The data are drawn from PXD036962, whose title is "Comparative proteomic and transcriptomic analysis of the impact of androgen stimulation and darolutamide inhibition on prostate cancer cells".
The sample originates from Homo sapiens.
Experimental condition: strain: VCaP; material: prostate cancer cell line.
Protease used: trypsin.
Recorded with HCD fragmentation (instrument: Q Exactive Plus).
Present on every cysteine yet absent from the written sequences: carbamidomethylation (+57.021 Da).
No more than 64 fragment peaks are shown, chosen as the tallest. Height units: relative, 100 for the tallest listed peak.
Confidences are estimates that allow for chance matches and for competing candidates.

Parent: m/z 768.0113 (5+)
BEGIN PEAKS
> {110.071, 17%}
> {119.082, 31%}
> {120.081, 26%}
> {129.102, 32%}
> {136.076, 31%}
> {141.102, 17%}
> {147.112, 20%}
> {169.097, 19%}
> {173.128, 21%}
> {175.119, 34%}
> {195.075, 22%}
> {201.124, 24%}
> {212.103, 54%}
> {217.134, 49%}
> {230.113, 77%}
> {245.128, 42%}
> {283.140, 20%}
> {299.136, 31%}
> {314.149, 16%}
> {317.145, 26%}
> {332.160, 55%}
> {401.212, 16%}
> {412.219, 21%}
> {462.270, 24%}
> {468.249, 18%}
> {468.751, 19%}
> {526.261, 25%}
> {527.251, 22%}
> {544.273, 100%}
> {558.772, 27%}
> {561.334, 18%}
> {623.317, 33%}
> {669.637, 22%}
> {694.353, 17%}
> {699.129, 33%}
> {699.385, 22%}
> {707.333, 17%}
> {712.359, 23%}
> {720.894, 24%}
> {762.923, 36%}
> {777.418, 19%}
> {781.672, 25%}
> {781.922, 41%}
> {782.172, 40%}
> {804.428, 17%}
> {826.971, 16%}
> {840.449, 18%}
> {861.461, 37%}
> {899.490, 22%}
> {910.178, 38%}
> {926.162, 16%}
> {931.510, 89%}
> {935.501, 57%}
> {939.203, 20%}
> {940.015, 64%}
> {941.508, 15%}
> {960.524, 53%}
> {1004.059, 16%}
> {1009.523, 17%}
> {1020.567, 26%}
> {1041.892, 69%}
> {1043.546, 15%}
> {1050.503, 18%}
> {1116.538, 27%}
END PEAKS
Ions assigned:
- imm F, 120.081
- int PA-CO, 141.102
- int PA, 169.097
- int SL-CO, 173.128
- y1, 175.119
- int SL, 201.124
- b2-H2O, 212.103
- int PF-CO, 217.134
- b2, 230.113
- int PF, 245.128
- int NPA, 283.140
- b3-H2O, 299.136
- int PFS-H2O, 314.149
- b3, 317.145
- int PFS, 332.160
- b4-H2O, 412.219
- b5-H2O, 526.261
- b5-NH3, 527.251
- b5, 544.273
- b6-H2O, 623.317
- b7-H2O, 694.353
- b7, 712.359
- y13++, 762.923
- y14++, 826.971
- y22+++, 861.461
- y24+++, 931.510
- y16++, 940.015
- y25+++, 960.524
- y17++, 1004.059
- y26+++, 1009.523
- y27+++, 1041.892
Ranked matches: {"TQSLNPAPFSPLTAQQM[Oxidation]KPEKPSTLQRPQETVIR as its M+1 isotope": 0.85, "another sequence or form": 0.15}
Modifications: oxidation on M17
Formula: C167H276N48O53S
Theoretical neutral mass: 3834.0098 Da
Matched intensity: 59%
Source protein: Afadin (AFDN, P55196)
Organism: Homo sapiens
Neutral mass: 3835.020 Da (M+1 peak)